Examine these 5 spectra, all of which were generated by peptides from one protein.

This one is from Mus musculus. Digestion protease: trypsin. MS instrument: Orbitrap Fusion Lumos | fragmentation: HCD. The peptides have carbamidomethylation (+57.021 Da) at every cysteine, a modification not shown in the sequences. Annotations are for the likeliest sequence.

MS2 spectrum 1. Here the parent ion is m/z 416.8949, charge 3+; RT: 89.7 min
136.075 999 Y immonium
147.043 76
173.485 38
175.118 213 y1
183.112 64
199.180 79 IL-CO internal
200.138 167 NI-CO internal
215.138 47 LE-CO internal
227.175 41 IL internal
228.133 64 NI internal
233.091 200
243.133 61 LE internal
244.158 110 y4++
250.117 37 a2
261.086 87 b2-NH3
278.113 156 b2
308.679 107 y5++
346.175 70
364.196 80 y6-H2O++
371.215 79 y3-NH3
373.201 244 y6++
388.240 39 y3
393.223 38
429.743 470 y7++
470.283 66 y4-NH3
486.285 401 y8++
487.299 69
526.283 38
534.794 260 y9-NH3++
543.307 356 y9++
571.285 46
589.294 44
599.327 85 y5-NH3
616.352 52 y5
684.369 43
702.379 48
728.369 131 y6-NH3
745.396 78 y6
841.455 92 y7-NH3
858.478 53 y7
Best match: YNILEEVGRR
Estimated probability: 0.99

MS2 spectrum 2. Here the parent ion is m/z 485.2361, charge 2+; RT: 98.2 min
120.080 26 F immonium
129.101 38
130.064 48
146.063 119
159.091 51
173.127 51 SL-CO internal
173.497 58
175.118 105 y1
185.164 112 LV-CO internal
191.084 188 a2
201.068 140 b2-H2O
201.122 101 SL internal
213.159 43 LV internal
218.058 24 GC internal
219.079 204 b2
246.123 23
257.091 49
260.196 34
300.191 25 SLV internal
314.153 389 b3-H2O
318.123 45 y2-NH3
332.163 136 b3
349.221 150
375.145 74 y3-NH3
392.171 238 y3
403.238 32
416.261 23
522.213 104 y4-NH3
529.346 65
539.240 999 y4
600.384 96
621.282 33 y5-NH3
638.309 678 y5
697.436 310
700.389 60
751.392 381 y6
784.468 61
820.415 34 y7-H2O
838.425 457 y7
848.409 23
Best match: MSLVFGCR
Estimated probability: 0.99

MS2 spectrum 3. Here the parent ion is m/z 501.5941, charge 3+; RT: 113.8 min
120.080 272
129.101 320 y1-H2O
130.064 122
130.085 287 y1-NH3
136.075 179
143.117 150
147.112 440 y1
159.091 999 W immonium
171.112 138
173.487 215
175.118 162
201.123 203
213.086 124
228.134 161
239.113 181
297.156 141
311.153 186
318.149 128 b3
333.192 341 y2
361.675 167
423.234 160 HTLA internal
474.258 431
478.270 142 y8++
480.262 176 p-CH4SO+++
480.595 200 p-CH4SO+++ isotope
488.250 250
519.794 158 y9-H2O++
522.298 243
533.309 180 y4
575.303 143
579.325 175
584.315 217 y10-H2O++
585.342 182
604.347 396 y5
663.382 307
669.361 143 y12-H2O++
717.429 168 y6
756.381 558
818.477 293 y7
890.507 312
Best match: M[+15.9949]GLETHTLASLWK
Estimated probability: 0.99

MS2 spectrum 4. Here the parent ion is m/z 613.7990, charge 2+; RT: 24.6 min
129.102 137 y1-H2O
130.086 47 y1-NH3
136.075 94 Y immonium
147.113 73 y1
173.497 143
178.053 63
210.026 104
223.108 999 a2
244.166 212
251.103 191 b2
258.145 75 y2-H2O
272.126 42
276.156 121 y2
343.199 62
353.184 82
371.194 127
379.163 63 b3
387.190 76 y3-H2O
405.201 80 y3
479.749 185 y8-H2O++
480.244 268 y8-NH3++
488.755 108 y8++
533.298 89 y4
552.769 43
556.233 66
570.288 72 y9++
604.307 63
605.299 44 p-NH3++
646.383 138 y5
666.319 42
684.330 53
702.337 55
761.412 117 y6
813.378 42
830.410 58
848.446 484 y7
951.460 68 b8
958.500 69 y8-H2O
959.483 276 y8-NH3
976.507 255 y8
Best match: SYQSDLKEEK
Estimated probability: 0.99

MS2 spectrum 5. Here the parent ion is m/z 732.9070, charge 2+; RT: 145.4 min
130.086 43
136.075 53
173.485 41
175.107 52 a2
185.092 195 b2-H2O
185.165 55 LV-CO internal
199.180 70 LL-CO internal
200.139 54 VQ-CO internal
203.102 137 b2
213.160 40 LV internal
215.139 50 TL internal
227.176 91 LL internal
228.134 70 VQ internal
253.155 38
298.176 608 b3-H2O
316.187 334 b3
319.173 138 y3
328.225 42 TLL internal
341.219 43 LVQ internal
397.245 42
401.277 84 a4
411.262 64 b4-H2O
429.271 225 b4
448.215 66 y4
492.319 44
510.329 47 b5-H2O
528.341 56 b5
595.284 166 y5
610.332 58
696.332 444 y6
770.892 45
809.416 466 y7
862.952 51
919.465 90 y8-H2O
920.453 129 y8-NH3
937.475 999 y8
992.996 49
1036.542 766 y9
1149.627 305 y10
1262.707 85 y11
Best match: TTLLVQLTFEGSR
Estimated probability: 0.99

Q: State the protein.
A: Nitric oxide synthase, inducible (Nos2, P29477).

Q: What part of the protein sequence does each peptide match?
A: SYQSDLKEEK (13-22), YNILEEVGRR (383-392), MGLETHTLASLWK (393-405), TTLLVQLTFEGSR (745-757), MSLVFGCR (1004-1011).

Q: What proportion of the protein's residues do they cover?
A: Covered residues: 54/1144 (5%).